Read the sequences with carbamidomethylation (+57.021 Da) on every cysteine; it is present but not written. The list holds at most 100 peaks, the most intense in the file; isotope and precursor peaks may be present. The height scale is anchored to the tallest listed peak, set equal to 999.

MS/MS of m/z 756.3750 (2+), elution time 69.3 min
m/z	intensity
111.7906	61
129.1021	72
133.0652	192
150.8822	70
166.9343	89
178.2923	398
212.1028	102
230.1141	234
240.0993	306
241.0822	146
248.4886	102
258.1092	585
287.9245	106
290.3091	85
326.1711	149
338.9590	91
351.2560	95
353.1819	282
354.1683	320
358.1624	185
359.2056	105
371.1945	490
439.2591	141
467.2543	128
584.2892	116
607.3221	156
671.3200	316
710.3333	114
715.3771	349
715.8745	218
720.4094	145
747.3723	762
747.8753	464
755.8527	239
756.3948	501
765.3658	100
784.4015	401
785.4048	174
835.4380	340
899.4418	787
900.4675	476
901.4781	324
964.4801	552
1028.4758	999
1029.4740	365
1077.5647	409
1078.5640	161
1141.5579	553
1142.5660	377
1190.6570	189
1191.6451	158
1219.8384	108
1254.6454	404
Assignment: QEIIEDLSYM[Oxidation]VR
Reliability: 99%
Theoretical neutral mass: 1510.7337 Da
Bond coverage: 7 of 11
Source protein: Protein argonaute-1 (AGO1, Q9UL18)
Residues: 634-645
Species: Homo sapiens
Peak identities: [(230.1141, "a_2"), (240.0993, "b_2-H2O"), (241.0822, "b_2-NH3"), (258.1092, "b_2"), (353.1819, "b_3-H2O"), (354.1683, "b_3-NH3"), (358.1624, "internal IED"), (371.1945, "b_3"), (467.2543, "b_4-NH3"), (584.2892, "y_4"), (607.3221, "y_5-CH4SO"), (671.3200, "y_5"), (710.3333, "b_6-H2O"), (720.4094, "y_6-CH4SO"), (747.3723, "precursor-H2O^2"), (747.8753, "precursor-H2O^2 isotope"), (784.4015, "y_6"), (785.4048, "y_6 isotope"), (835.4380, "y_7-CH4SO"), (899.4418, "y_7"), (964.4801, "y_8-CH4SO"), (1028.4758, "y_8"), (1029.4740, "y_8 isotope"), (1077.5647, "y_9-CH4SO"), (1078.5640, "y_9-CH4SO isotope"), (1141.5579, "y_9"), (1142.5660, "y_9 isotope"), (1254.6454, "y_10")]

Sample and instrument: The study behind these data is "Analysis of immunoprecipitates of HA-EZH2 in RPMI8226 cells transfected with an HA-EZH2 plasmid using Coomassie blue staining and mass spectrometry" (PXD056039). Taxon: Homo sapiens. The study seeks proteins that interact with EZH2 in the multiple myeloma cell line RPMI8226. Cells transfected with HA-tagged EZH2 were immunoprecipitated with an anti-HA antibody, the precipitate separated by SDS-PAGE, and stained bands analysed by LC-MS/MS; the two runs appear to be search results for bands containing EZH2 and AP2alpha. Sample conditions: strain: RPMI8226; material: myeloma cell line immunoprecipitate; genotype: transfected with HA-EZH2 plasmid; treatment: anti-HA immunoprecipitation (bait HA-EZH2); extract: anti-HA immunoprecipitate, SDS-PAGE gel band, trypsin digest. The peptides result from digestion with trypsin. MS2 spectra: HCD, acquired on LTQ Orbitrap.